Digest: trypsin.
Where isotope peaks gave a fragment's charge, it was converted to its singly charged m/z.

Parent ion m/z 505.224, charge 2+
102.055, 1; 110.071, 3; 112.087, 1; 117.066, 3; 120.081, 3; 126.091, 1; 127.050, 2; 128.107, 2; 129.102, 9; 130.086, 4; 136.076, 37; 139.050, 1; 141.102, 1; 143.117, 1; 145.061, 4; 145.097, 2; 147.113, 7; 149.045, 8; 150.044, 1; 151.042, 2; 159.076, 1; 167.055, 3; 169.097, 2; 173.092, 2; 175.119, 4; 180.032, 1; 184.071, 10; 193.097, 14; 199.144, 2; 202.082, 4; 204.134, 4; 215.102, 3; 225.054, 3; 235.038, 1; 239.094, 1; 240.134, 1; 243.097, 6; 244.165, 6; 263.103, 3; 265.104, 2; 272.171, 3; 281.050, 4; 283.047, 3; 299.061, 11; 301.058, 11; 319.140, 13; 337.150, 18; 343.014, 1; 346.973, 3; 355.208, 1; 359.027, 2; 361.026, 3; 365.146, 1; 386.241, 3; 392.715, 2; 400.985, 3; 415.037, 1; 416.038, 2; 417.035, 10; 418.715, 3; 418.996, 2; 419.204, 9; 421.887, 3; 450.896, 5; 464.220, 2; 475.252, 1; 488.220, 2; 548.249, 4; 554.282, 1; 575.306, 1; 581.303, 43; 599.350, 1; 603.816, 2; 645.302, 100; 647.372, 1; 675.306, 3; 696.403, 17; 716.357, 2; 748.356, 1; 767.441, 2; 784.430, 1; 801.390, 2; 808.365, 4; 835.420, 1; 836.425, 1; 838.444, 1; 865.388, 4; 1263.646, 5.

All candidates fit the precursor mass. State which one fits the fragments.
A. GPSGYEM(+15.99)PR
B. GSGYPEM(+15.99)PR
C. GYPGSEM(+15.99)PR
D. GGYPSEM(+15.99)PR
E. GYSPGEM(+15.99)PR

Candidate B, GSGYPEM(+15.99)PR. Series b and y, matched ions: 4 for A, 10 for B, 4 for C, 4 for D and 4 for E.

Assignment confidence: near certain
Fragment annotation: 102.055 -> E immonium | 112.087 -> R-NH3 immonium | 117.066 -> a2 | 127.050 -> b2-H2O | 136.076 -> Y immonium | 145.061 -> b2 | 175.119 -> y1 | 184.071 -> b3-H2O | 202.082 -> b3 | 272.171 -> y2 | 337.150 -> a4 | 355.208 -> y3-CH4SO | 365.146 -> b4 | 419.204 -> y3 | 548.249 -> y4 | 581.303 -> y5-CH4SO | 645.302 -> y5 | 801.390 -> y7-CH4SO | 808.365 -> y6 | 865.388 -> y7